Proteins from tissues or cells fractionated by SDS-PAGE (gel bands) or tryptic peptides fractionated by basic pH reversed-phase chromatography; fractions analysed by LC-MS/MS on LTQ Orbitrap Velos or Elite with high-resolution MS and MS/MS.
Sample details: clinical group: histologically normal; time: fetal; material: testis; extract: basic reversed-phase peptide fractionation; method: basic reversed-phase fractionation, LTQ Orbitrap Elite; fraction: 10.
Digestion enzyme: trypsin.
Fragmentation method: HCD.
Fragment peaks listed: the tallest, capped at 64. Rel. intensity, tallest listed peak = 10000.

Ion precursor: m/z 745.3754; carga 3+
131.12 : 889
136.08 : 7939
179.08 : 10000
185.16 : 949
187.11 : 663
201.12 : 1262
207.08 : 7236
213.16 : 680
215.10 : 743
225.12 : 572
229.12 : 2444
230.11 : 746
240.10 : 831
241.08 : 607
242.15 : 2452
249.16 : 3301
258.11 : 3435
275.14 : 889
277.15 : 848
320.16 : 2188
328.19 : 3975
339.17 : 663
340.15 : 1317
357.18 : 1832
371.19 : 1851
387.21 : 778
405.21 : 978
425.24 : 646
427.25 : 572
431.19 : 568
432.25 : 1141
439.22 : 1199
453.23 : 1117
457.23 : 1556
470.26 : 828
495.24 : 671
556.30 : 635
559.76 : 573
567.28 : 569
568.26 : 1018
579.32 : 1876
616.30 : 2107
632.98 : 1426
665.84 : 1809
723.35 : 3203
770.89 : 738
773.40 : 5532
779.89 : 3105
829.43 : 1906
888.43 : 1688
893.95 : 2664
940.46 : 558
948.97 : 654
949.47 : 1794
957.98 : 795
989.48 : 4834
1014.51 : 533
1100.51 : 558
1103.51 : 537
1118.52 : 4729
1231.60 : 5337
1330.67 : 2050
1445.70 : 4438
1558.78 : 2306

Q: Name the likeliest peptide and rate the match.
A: (carb)-YLQEVIDVLETDGHFREK
Match confidence: 99%

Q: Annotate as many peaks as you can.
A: 432.25 is y3; 579.32 is y4; 773.40 is y6; 387.21 is y6²⁺; 888.43 is y7; 989.48 is y8; 495.24 is y8²⁺; 1118.52 is y9; 559.76 is y9²⁺; 1231.60 is y10; 616.30 is y10²⁺; 1330.67 is y11; 665.84 is y11²⁺; 1445.70 is y12; 723.35 is y12²⁺; 1558.78 is y13; 779.89 is y13²⁺; 829.43 is y14²⁺; 893.95 is y15²⁺; 957.98 is y16²⁺; 1014.51 is y17²⁺; 207.08 is b1; 320.16 is b2; 1100.51 is y9-H2O; 770.89 is y13-H2O²⁺; 948.97 is y16-H2O²⁺; 949.47 is y16-NH3²⁺; 431.19 is b3-NH3; 179.08 is a1; 185.16 is int. VI-CO; 187.11 is int. DV-CO; 201.12 is int. EV-CO; 213.16 is int. VI; 215.10 is int. DV; 229.12 is int. EV; 230.11 is int. QE-CO; 240.10 is int. QE-H2O; 242.15 is int. LQ; 258.11 is int. QE; 328.19 is int. VID; 339.17 is int. QEV-H2O; 357.18 is int. QEV; 371.19 is int. LQE; 427.25 is int. VIDV; 457.23 is int. EVID; 470.26 is int. LQEV; 136.08 is immonium Y

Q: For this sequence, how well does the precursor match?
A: The expected m/z is 745.3744, making the error +1.3 ppm.

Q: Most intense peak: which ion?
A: Ion: a1. m/z: 179.08. Corresponds to the first residue (Y), charge 1+, minus CO.